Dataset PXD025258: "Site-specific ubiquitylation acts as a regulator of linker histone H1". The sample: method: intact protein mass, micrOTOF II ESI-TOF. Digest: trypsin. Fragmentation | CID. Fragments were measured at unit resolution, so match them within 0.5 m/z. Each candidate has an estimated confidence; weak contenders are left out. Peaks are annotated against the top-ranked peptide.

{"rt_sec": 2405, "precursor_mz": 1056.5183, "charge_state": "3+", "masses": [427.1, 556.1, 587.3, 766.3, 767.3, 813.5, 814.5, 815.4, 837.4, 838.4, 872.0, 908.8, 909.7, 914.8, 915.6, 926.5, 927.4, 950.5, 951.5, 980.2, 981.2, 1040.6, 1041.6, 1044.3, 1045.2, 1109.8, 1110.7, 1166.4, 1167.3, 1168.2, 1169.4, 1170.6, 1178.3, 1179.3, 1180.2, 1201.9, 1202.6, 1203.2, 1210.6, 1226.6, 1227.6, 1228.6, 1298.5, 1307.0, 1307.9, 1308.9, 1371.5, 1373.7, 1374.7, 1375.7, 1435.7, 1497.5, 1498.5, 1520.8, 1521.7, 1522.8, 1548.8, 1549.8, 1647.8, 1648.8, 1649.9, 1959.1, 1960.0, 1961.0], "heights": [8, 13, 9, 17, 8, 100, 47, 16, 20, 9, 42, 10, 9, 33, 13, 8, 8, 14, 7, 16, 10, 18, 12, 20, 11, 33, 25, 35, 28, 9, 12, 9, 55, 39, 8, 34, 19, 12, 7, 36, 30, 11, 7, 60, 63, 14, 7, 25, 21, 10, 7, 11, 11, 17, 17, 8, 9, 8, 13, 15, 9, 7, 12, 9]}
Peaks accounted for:
* 587.3 = y_4
* 813.5 = y_6
* 926.5 = y_7
* 1040.6 = y_8
* 1226.6 = y_10
* 1373.7 = y_11
* 1520.8 = y_12
* 1959.1 = y_16
* 980.2 = y_16++
* 1044.3 = y_17++
* 1109.8 = y_18++
* 1166.4 = y_19++
* 1201.9 = y_20++
* 1307.0 = y_22++
* 1371.5 = y_23++
* 914.8 = y_23+++
* 427.1 = b_4
* 556.1 = b_5
* 766.3 = b_7
* 837.4 = b_8
* 950.5 = b_9
* 1435.7 = b_13
* 1548.8 = b_14
* 1647.8 = b_15
* 1178.3 = b_21++
* 1497.5 = b_26++
* 1298.5 = y_22-NH3++
* 767.3 = b_7 iso1
* 814.5 = y_6 iso1
* 838.4 = b_8 iso1
* 951.5 = b_9 iso1
* 1041.6 = y_8 iso1
* 1227.6 = y_10 iso1
* 1374.7 = y_11 iso1
* 1521.7 = y_12 iso1
* 1549.8 = b_14 iso1
* 1648.8 = b_15 iso1
Proposed peptide: C[Pyro-carbamidomethyl]PADEPLAIMKPEIVFFGENLPEQFHR
Conf.: 70%